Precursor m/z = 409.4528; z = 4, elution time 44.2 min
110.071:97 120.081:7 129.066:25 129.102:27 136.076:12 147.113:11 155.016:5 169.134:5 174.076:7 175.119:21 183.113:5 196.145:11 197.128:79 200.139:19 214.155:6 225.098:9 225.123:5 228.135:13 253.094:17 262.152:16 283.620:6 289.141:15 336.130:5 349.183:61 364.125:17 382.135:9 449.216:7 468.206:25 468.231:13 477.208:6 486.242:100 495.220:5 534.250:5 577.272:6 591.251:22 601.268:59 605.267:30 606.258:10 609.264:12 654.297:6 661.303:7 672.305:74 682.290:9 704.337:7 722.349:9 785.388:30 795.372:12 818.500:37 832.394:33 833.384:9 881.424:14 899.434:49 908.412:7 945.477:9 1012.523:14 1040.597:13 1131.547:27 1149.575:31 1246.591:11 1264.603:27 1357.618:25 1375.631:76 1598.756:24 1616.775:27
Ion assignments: {"y1 +R": 175.119, "y2 +S": 262.152, "y3 +S": 349.183, "y4 +H": 486.242, "y5 +D": 601.268, "y6 +A": 672.305, "y7 +L": 785.388, "y8 +N": 899.434, "y9 +I": 1012.523, "y11 +DH": 1264.603, "y4-H2O": 468.231, "y6-H2O": 654.297, "y8-H2O": 881.424, "y11-H2O": 1246.591, "y12-H2O": 1375.631, "b2-NH3": 225.123, "b4-H2O": 468.206, "b5-H2O": 605.267, "b5-NH3": 606.258, "b7-H2O": 832.394, "b7-NH3": 833.384, "b8-H2O": 945.477, "b10-H2O": 1131.547, "a2": 214.155, "int IN-CO": 200.139, "int HS": 225.098, "int IN": 228.135, "int DH": 253.094, "int EDH-H2O": 364.125, "int EDH": 382.135, "int IEDH": 495.220, "immonium H": 110.071}
Call: QIEDHINLADHSSR - very strong, 99%
Modified residues: none
Theoretical neutral mass: 1633.7808 Da
Bonds covered: 10 of 13
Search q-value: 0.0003
Measured neutral mass: 1633.782 Da
Residues whose order the peaks leave open: Q1-E3, D4-H5

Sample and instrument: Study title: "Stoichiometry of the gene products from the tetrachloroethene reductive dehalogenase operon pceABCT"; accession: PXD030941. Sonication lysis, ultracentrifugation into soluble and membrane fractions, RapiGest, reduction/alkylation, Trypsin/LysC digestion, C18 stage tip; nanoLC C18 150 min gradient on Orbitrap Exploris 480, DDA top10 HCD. Peptides were generated by digestion with trypsin. MS/MS acquired on Orbitrap Exploris 480.